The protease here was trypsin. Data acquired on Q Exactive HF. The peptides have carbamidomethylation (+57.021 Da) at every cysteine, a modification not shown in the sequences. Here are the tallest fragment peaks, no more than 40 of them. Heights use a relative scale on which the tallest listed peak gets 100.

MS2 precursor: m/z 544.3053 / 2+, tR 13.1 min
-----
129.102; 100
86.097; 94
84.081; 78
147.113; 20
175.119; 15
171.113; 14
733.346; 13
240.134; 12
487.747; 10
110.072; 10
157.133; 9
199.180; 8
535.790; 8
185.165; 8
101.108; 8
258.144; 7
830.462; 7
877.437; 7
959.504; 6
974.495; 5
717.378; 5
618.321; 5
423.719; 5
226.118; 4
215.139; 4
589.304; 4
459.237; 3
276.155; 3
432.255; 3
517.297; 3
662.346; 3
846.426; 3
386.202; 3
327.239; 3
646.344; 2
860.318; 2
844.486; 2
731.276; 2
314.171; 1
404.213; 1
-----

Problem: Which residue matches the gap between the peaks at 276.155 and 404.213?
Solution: Subtraction gives 128.058, which matches the residue mass of glutamine (Q) (128.059).

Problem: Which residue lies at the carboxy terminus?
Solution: Lysine, symbol K.

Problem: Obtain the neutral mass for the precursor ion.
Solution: It is 1086.596 Da, since (m/z − 1.00728) × 2 gives that value.

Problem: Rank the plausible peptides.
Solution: KEIAEIQEK (0.99)

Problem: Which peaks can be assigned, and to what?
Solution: K-NH3 immonium = 84.081, L/I immonium = 86.097, a1 = 101.108, y1-H2O = 129.102, y1 = 147.113, b2-H2O = 240.134, b2 = 258.144, y2 = 276.155, internal EIA = 314.171, y3-H2O = 386.202, y3 = 404.213, y4 = 517.297, parent-NH3²⁺ = 535.790, y5 = 646.344, y6 = 717.378, y7 = 830.462, y8 = 959.504

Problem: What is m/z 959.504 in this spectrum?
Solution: The peak at m/z 959.504 is the ion y8, which here means the last 8 residues (EIAEIQEK), charge 1+.

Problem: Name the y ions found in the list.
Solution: y1, y2, y3, y4, y5, y6, y7 and y8.